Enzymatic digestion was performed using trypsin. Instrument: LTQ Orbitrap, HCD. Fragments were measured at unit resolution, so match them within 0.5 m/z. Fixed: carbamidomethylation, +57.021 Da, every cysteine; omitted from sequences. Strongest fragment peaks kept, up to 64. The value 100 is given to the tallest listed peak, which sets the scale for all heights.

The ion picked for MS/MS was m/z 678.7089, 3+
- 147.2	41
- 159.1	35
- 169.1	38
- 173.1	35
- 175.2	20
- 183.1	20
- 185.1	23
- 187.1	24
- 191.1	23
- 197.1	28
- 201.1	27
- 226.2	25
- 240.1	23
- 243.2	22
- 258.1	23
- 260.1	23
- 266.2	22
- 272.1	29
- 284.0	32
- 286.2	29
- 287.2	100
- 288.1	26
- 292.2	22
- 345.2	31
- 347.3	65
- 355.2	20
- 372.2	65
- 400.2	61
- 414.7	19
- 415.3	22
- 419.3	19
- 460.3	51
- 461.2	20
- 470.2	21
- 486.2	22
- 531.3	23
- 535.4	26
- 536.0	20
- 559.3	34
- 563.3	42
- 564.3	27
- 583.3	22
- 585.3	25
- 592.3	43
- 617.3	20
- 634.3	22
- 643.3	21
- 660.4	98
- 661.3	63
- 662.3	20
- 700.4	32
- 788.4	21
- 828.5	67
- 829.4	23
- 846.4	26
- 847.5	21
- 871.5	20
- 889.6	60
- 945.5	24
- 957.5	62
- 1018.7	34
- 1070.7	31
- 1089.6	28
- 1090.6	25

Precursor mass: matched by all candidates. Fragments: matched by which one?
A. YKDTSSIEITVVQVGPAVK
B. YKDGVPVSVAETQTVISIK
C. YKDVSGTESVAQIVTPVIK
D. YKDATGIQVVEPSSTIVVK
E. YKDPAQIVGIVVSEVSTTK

The peptide is YKDGVPVSVAETQTVISIK (B).

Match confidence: near certain
Identified fragments:
660.4 y6
347.3 y3
889.6 y8
460.3 y4
563.3 b5
147.2 y1
559.3 y5
1018.7 y9
1089.6 y10
846.4 b8
1090.6 y10 isotope
945.5 b9
260.1 y2
243.2 y2-17
292.2 b2
643.3 b6-17
788.4 y7 or b15^2
871.5 y8-18
461.2 y4 isotope